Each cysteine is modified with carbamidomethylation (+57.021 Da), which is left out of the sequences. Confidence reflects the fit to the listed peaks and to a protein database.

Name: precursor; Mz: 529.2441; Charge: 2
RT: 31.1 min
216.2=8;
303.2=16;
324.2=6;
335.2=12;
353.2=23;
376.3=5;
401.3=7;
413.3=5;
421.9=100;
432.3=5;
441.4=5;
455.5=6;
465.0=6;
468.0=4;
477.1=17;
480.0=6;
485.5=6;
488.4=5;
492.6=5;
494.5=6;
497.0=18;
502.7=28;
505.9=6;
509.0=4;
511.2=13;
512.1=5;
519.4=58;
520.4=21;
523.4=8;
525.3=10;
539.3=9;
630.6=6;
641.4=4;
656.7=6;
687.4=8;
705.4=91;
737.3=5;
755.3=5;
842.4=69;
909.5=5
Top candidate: SQHWSEQR, probability 99%
PTMs: none; Error: -0.1 ppm; Intensity explained: 67%; Bond coverage: 5 of 7; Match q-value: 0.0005; Protein: Myomesin-2 (MYOM2, A0A6J0SPQ0)
Fragment annotation: 216.2 -> b2 | 303.2 -> y2 | 335.2 -> b3-H2O | 353.2 -> b3 | 421.9 -> y6^2 | 432.3 -> y3 | 511.2 -> a4 | 519.4 -> y4 | 539.3 -> b4 | 687.4 -> y5-H2O | 705.4 -> y5 | 737.3 -> b6-H2O | 755.3 -> b6 | 842.4 -> y6

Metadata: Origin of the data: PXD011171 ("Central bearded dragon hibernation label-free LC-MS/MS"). The sample was obtained from Pogona vitticeps. Protein digestion was performed with trypsin. Measurements were performed with Orbitrap Fusion Lumos as the instrument. MS2 resolution: low (0.5 m/z tolerance).